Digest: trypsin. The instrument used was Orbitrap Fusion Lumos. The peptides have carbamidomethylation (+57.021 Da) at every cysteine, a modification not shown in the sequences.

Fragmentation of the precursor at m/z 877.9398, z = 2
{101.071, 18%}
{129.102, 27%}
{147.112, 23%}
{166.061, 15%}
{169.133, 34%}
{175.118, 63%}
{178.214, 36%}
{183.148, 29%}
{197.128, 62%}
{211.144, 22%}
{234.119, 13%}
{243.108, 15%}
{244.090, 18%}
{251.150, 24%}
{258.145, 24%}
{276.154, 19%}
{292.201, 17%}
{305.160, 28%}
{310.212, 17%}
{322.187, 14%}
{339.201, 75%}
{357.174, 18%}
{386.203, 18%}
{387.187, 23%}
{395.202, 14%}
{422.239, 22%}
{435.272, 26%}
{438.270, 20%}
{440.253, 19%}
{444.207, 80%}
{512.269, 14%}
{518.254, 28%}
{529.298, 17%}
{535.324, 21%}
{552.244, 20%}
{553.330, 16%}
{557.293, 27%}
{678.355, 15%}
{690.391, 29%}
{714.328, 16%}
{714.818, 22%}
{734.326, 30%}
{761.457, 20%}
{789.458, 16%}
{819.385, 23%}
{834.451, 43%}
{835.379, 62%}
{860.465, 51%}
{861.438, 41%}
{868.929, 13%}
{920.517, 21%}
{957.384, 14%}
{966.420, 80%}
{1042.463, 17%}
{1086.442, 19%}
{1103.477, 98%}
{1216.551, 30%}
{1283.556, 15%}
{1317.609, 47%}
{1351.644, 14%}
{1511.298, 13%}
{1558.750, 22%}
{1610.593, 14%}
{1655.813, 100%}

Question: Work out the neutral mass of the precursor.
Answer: In daltons, 1753.865, from (m/z − 1.00728) × 2.

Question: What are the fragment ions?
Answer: {"y_1+": 147.112, "y_2+": 276.154, "y_4+": 518.254, "y_6+": 734.326, "y_7+": 835.379, "y_8+": 966.420, "y_9+": 1103.477, "y_9++": 552.244, "y_10+": 1216.551, "y_11+": 1317.609, "y_13+": 1558.750, "y_14+": 1655.813, "b_2+": 197.128, "b_3+": 310.212, "b_4+": 438.270, "b_7+": 789.458, "b_12+": 1351.644, "y_1-H2O+": 129.102, "y_2-H2O+": 258.145, "y_3-H2O+": 386.203, "y_3-NH3+": 387.187, "y_9-NH3+": 1086.442, "y_12-H2O++": 714.328, "y_12-NH3++": 714.818, "b_3-H2O+": 292.201, "a_2+": 169.133, "parent-H2O++": 868.929, "int(PL-CO)": 183.148, "int(PL)": 211.144, "int(NQ)": 243.108, "int(EN)": 244.090, "int(LH)": 251.150, "int(PLQ)": 339.201, "int(PLQT)": 440.253, "int(PLQTL)": 553.330, "int(PLQTLH)": 690.391, "imm Q": 101.071}

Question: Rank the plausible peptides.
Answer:
  VPLQTLHMTSENQEK, probability 99%